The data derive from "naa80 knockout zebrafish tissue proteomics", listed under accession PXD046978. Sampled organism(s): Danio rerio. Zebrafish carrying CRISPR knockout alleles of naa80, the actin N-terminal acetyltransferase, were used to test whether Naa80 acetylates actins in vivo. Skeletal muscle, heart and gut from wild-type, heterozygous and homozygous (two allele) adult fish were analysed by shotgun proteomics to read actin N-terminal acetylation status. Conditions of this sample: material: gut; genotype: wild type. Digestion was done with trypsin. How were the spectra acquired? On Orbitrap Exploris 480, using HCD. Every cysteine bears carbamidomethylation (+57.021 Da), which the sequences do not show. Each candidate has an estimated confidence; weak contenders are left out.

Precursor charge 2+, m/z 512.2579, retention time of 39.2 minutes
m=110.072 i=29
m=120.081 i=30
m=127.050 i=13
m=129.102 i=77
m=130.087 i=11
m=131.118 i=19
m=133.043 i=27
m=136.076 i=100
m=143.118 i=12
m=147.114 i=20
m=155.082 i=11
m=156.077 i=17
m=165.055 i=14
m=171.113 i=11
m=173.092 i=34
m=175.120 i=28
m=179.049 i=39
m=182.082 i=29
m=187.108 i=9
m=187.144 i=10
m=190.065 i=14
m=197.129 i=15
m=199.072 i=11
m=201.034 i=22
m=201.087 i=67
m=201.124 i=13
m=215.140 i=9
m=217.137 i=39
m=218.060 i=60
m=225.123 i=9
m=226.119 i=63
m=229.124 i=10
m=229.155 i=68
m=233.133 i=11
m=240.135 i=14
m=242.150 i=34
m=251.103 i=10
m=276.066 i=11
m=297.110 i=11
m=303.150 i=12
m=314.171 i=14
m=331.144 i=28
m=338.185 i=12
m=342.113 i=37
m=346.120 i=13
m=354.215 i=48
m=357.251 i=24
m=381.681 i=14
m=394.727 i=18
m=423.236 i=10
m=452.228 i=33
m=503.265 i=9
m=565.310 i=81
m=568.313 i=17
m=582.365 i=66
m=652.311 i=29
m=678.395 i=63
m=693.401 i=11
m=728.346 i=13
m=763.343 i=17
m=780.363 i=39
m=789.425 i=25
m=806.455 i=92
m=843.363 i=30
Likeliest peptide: GCQIINYR
Posterior probability: 99%
Explained intensity: 31%; Backbone bonds with an ion: 6 of 7; Measured neutral mass: 1022.501 Da; Specificity: one end was not made by the enzyme; Order not fixed by the main ion series: G1-C2
Peak labels:
  133.043 imm C(cam)
  136.076 imm Y
  175.120 y1
  190.065 a2
  218.060 b2
  338.185 y2
  346.120 b3
  452.228 y3
  565.310 y4
  678.395 y5
  789.425 y6-NH3
  806.455 y6